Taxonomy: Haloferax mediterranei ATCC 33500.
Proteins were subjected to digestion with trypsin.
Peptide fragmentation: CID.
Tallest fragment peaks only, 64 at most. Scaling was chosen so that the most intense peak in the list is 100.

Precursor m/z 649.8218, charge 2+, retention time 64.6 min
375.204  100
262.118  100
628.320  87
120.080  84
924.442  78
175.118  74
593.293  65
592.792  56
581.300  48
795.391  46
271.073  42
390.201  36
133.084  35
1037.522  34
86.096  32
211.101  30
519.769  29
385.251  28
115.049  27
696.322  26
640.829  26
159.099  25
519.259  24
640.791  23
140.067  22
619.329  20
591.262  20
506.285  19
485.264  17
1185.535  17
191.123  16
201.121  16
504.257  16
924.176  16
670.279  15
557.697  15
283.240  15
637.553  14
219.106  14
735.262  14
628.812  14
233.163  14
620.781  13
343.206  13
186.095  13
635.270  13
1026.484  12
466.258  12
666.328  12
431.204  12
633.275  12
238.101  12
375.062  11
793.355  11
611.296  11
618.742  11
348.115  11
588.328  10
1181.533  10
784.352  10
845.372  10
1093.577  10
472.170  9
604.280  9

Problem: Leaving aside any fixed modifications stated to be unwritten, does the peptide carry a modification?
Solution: Yes, as follows: carbamylation on the N-terminus.

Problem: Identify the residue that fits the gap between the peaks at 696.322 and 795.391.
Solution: Taking the difference yields 99.069, in agreement with valine (V), residue mass 99.068.

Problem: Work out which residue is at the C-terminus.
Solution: Arginine, R.

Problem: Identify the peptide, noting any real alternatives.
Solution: [+43.0058]-AFLEVDDYKR
Match probability: 0.85
Other contenders: -

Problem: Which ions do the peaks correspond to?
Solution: Imm-L/I = 86.096, b1 = 115.049, Imm-F = 120.080, y1 = 175.118, b2 = 262.118, b3 = 375.204, internal-FLE = 390.201, y8++ = 519.259, y4 = 581.300, y9++ = 592.792, y9++ isotope = 593.293, precursor-H2O++ = 640.829, y5 = 696.322, y6 = 795.391, y7 = 924.442, y8 = 1037.522

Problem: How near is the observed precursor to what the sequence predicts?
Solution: Theoretical m/z = 649.8224, thus error = -0.9 ppm.

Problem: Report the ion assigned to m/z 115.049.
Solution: At m/z 115.049 the ion is b1, which denotes the first residue (A), charge 1+.

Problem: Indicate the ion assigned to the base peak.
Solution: m/z 375.204 is b3: the first 3 residues (AFL), charge 1+.